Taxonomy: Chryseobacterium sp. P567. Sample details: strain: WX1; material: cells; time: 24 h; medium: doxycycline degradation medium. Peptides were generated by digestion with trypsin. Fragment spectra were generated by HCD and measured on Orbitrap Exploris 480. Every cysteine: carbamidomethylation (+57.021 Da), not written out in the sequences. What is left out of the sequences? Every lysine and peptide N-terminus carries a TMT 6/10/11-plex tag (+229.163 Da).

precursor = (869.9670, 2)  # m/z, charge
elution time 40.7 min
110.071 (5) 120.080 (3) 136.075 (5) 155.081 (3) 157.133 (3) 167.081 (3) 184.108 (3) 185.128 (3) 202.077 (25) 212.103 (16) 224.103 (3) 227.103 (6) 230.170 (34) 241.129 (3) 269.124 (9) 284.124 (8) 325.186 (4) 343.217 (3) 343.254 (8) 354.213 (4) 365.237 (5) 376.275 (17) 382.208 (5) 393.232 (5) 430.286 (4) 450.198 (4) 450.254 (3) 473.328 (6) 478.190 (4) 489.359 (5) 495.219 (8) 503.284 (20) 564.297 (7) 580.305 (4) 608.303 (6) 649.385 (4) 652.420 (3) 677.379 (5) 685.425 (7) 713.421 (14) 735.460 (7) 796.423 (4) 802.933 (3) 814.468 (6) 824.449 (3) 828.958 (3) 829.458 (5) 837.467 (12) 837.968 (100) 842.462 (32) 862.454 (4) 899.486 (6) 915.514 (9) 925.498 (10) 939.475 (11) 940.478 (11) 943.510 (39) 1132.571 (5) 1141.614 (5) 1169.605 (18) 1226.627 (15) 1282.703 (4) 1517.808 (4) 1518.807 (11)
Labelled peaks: 230.170 tag ion; 269.124 GPN internal; 284.124 PEG internal; 325.186 PNI internal; 343.254 b1; 382.208 GPNI internal; 495.219 PEGPN internal; 503.284 b2; 608.303 PEGPNI internal; 685.425 a4; 713.421 b4; 796.423 y8; 814.468 a5; 824.449 b5-18; 842.462 b5; 915.514 a6; 925.498 b6-18; 943.510 b6; 1141.614 a8; 1169.605 b8; 1226.627 b9
Peptide matches:
1. ICPIETPEGPNIGL	almost certain, 99%
Mods: only the fixed ones; Formula: C74[13C]4H128N17[15N]O24S; Calculated monoisotopic mass: 1737.9174 Da; Precursor mass error: +1.2 ppm; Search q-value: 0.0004; Precursor neutral mass: 1737.919 Da; Peptide ends: one end was not made by the enzyme; Residues the ladder does not order: P3-I4, P7-E8, P10-L14